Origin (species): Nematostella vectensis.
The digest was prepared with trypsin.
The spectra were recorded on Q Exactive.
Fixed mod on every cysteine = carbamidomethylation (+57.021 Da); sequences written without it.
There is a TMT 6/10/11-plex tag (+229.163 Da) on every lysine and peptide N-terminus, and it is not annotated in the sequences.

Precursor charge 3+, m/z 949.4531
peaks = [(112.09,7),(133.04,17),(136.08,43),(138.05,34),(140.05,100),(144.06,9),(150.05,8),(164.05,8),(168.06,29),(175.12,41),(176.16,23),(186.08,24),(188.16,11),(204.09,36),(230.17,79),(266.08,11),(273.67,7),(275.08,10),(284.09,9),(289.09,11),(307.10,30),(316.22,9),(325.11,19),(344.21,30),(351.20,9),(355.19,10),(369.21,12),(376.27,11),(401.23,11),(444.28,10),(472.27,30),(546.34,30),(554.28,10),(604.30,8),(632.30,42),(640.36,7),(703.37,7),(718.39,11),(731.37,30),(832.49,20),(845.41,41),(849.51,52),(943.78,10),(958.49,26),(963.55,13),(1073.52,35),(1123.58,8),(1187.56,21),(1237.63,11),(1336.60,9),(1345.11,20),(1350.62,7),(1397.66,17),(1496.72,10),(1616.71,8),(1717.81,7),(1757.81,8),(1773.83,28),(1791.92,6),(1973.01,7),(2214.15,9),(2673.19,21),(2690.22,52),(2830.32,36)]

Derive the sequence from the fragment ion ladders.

The precursor, m/z 949.4531 with charge state 3+, has neutral mass 2845.337 Da.

Take water plus a proton (19.018) as the start and read the y series from the C-terminus:
y1 175.12: +156.10 = R
y? 849.51: +674.39 = an unread stretch
y? 963.55: +114.04 = N
y? 1123.58: +160.03 = C(+57.02)
y? 1237.63: +114.05 = N
y? 1397.66: +160.03 = C(+57.02)
y? 1496.72: +99.06 = V
y? 1773.83: +277.11 = maybe N + Y; order not shown
Delta (MH+ - last y): 1072.51 = an unread stretch

With a proton (1.007) as the starting point, the b ladder from the N-terminus reads:
b1 344.21: +343.20 = N with the terminal +229.16
b2 401.23: +57.02 = G
b3 472.27: +71.04 = A
b4 632.30: +160.03 = C(+57.02)
b5 731.37: +99.07 = V
b6 845.41: +114.04 = N
b7 958.49: +113.08 = L/I
b8 1073.52: +115.03 = D
b? 1187.56: +114.04 = a gap consistent with N, or G + G
b? 1350.62: +163.06 = Y

Reading, N- to C-terminus: NGACVNLD[114.04]YVCNCN[674.39]R (unresolved stretches are given as masses). I and L are not distinguished.

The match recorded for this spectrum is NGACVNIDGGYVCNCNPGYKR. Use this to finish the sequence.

114.04 Da is GG, whose residues add up to 114.043.
674.39 Da is PGYK[TMT6plex], whose residues add up to 674.395.
Its calculated mass is 2845.346 Da, and the precursor gives 2845.337.

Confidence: 99%
Ions assigned:
230.17  whole tag
849.51  y5
136.08  immonium Y
632.30  b4
175.12  y1
845.41  b6
1073.52  b8
344.21  b1
731.37  b5
472.27  b3
1773.83  y13
958.49  b7
1187.56  b10
832.49  y5-NH3
133.04  immonium C(cam)
1397.66  y9
963.55  y6
289.09  int(GAC)
401.23  b2
1237.63  y8
275.08  int(CN)
943.78  precursor-NH3^3+
1496.72  y10
444.28  a3
316.22  a1
1123.58  y7
604.30  a4
1350.62  b11
703.37  a5
112.09  immonium R-NH3